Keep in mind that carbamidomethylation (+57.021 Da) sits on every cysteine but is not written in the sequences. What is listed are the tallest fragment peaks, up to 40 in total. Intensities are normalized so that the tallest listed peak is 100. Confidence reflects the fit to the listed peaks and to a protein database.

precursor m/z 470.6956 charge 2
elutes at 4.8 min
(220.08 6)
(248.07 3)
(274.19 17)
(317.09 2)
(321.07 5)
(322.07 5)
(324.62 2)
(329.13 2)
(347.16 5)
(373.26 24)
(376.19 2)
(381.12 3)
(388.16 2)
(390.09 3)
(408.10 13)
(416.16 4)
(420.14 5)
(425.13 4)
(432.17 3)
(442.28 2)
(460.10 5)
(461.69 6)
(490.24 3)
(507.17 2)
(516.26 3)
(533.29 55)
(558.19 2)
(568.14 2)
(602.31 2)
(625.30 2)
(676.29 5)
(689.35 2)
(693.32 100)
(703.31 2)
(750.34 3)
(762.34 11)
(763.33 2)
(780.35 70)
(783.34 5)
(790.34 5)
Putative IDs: {"CSCCVVR": "99%"}
PTMs: only the fixed ones | Molecular formula: C34H61N13O12S3 | Monoisotopic mass: 939.3725 Da | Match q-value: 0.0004 | Observed mass: 939.377 Da | Order not fixed by the main ion series: V6-R7
Peak labels:
(220.08 6) "a2"
(248.07 3) "b2"
(274.19 17) "y2"
(317.09 2) "n/a"
(321.07 5) "n/a"
(322.07 5) "n/a"
(324.62 2) "n/a"
(329.13 2) "n/a"
(347.16 5) "y5++"
(373.26 24) "y3"
(376.19 2) "n/a"
(381.12 3) "n/a"
(388.16 2) "n/a"
(390.09 3) "b3-H2O"
(408.10 13) "b3"
(416.16 4) "n/a"
(420.14 5) "internal-CCV"
(425.13 4) "n/a"
(432.17 3) "n/a"
(442.28 2) "n/a"
(460.10 5) "n/a"
(461.69 6) "prec-H2O++"
(490.24 3) "n/a"
(507.17 2) "internal-SCCV"
(516.26 3) "y4-NH3"
(533.29 55) "y4"
(558.19 2) "n/a"
(568.14 2) "b4"
(602.31 2) "n/a"
(625.30 2) "n/a"
(676.29 5) "y5-NH3"
(689.35 2) "n/a"
(693.32 100) "y5"
(703.31 2) "n/a"
(750.34 3) "n/a"
(762.34 11) "y6-H2O"
(763.33 2) "y6-NH3"
(780.35 70) "y6"
(783.34 5) "n/a"
(790.34 5) "n/a"

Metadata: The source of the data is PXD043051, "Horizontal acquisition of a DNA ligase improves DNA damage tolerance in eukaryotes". Sample source (organism): Adineta vaga. Sample details: material: whole animal soluble protein extract. Proteins were subjected to digestion with trypsin. Mass spectrometer used: timsTOF Pro.